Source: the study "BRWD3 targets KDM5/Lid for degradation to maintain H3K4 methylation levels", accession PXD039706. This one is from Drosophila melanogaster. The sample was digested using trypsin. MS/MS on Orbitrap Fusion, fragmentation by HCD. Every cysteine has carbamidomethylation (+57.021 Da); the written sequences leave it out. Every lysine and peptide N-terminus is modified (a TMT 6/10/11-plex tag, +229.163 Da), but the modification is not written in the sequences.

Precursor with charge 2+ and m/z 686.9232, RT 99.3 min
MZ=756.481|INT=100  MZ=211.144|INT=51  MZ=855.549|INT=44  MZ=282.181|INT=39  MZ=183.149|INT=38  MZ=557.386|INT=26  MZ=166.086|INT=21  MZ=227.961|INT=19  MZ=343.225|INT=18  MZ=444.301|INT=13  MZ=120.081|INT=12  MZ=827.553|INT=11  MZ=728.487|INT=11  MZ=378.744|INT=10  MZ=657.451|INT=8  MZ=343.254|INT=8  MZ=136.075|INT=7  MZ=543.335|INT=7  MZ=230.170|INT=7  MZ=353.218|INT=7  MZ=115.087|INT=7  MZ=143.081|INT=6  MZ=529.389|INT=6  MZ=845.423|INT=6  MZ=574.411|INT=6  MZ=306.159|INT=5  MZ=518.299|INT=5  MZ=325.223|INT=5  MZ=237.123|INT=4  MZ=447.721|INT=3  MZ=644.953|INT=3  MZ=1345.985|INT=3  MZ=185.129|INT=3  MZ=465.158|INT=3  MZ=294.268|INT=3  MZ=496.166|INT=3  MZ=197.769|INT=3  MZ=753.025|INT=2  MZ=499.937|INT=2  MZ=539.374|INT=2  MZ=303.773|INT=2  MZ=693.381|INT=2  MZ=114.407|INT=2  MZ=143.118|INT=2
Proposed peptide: LTLQAVPLAAF
P(correct): 99%
Error: -0.8 ppm
Bond coverage: 7 of 10
Species: Drosophila melanogaster
Measured neutral mass: 1371.832 Da
Cleavage: one end was not made by the enzyme
Residues whose order the peaks leave open: Q4-A5, P7-A9
Explained peaks: 115.087 = internal AA-CO, 120.081 = imm F, 143.081 = internal AA, 166.086 = y1, 183.149 = internal PL-CO, 185.129 = internal LA, 211.144 = internal PL, 230.170 = whole tag, 237.123 = y2, 282.181 = internal PLA, 343.254 = b1, 353.218 = internal PLAA, 444.301 = b2, 518.299 = y5, 529.389 = a3, 539.374 = b3-H2O, 557.386 = b3, 728.487 = a5, 756.481 = b5, 827.553 = a6, 855.549 = b6